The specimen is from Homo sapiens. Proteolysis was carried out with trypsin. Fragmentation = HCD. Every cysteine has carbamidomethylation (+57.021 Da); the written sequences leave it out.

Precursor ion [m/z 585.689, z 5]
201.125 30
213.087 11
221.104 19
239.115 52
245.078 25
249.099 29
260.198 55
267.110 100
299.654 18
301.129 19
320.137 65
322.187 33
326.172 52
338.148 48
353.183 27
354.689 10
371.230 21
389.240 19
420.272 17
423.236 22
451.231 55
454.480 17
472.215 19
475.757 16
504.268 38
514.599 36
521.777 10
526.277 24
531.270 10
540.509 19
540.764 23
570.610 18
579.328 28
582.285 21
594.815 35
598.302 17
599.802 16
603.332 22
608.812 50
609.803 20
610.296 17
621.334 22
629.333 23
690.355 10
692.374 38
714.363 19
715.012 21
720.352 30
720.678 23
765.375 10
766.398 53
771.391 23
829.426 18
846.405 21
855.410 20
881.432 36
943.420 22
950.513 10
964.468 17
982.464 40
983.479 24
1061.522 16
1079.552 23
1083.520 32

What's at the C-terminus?
Lysine, i.e. K.

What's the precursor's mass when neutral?
First m/z − 1.00728, then × 5: 2923.409 Da.

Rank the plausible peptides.
HEALKENGVTHPIDYHTTDYVDEIK (99%)

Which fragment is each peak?
201.13 int. VT | 239.12 a2 | 245.08 int. DE | 249.10 b2-H2O | 260.20 y2 | 267.11 b2 | 301.13 int. YH | 320.14 b3-H2O | 326.17 int. PID | 338.15 b3 | 354.69 b6^2+ | 371.23 y3-H2O | 389.24 y3 | 423.24 a4 | 451.23 b4 | 504.27 y4 | 514.60 b14^3+ | 531.27 b10-H2O^2+ | 579.33 b5 | 582.29 precursor-NH3^5+ | 599.80 b11-H2O^2+ | 603.33 y5 | 608.81 b11^2+ | 690.36 b6-H2O | 720.35 b19^3+ | 766.40 y6 | 771.39 b14^2+ | 846.41 y14-NH3^2+ | 881.43 y7 | 964.47 y8-H2O | 982.46 y8 | 1079.55 b10 | 1083.52 y9

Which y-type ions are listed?
y2, y3, y4, y5, y6, y7, y8 and y9.

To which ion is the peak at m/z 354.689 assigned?
m/z 354.689 is assigned as b6^2+, that is, the first 6 residues (HEALKE), charge 2+.